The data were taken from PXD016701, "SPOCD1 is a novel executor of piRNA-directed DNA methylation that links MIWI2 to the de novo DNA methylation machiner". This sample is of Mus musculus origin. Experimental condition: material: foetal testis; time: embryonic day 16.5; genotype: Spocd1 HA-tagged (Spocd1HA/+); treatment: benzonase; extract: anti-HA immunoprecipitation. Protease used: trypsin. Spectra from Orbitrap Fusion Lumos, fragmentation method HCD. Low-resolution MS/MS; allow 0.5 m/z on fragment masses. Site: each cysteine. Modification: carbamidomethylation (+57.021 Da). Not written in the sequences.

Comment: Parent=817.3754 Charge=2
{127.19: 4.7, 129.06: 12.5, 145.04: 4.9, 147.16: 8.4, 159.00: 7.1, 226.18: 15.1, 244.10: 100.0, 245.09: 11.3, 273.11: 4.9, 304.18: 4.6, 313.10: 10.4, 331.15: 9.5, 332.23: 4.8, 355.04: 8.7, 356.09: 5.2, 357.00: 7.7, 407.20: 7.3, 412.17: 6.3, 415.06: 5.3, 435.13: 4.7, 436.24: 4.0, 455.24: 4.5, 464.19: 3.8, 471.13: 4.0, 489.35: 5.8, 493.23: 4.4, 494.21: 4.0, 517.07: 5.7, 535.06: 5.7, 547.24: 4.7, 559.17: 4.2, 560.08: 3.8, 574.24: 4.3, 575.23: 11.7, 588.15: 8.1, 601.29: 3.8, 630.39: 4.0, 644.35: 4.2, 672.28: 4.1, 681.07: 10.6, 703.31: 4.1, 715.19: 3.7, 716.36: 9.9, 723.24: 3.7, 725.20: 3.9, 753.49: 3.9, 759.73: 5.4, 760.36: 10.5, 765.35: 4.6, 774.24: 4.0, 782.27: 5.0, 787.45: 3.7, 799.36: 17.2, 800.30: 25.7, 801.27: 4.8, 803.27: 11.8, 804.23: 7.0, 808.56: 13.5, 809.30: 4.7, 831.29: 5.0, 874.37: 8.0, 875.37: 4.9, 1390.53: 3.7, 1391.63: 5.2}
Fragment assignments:
- y1, 147.16
- y2, 244.10
- y5, 574.24
- y6, 703.31
- y7, 831.29
- y10++, 559.17
- y12++, 681.07
- y14++, 760.36
- b4, 331.15
- b5, 517.07
- b6, 588.15
- b8, 803.27
- b13, 1390.53
- y1-H2O, 129.06
- y2-H2O, 226.18
- b4-H2O, 313.10
- a2, 145.04
- precursor-H2O++, 808.56
- imm. W, 159.00
- b8 iso1, 804.23
Candidate peptides:
1) DGTGWASKQEQSDPK [very strong]
Mods: none | Elemental formula: C68H104N20O27 | Mass error: -1.1 ppm | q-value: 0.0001